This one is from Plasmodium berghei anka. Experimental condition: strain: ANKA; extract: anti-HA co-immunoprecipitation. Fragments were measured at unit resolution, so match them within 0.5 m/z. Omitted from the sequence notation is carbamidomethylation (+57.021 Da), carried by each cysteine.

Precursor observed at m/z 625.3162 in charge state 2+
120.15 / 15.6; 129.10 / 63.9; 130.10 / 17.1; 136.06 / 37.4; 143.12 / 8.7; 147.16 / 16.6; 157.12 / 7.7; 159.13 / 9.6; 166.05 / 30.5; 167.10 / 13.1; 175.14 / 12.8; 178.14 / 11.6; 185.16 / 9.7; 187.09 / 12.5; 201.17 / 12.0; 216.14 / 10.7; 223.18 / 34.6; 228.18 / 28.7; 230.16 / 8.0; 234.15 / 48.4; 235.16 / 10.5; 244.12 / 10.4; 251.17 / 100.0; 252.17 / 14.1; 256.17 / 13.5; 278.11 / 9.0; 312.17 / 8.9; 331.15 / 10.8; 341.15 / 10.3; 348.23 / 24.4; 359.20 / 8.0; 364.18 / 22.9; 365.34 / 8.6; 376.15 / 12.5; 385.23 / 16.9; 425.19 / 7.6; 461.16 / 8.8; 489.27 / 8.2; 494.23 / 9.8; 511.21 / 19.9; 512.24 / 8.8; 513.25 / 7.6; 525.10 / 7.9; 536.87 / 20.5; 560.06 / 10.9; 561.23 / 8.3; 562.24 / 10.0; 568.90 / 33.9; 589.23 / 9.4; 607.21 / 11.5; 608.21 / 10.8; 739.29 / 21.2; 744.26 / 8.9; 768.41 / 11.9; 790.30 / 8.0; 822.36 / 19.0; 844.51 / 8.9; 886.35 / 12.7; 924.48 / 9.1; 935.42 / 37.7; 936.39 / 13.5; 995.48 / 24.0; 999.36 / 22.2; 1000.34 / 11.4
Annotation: y1 +K (147.16); y2 +S (234.15); y3 +N (348.23); y7 (886.35); y8 +L (999.36); y9²⁺ +H (568.90); b2 +LH (251.17); b3 +L (364.18); y1-H2O (129.10); y2-H2O (216.14); y3-NH3 (331.15); a2 (223.18); y4-NH3 or b4-NH3 (494.23); y4 or b4 (511.21); y6 or b6 (739.29); imm Y (136.06); y8 13C (1000.34)
First choice: LHLM[+15.9949]DIYNSK
Posterior probability: 0.99
Could also be: none
Modifications: oxidation on M4
Chemical formula: C55H88N14O17S
Theoretical neutral mass: 1248.6173 Da
Bonds covered: 6 of 9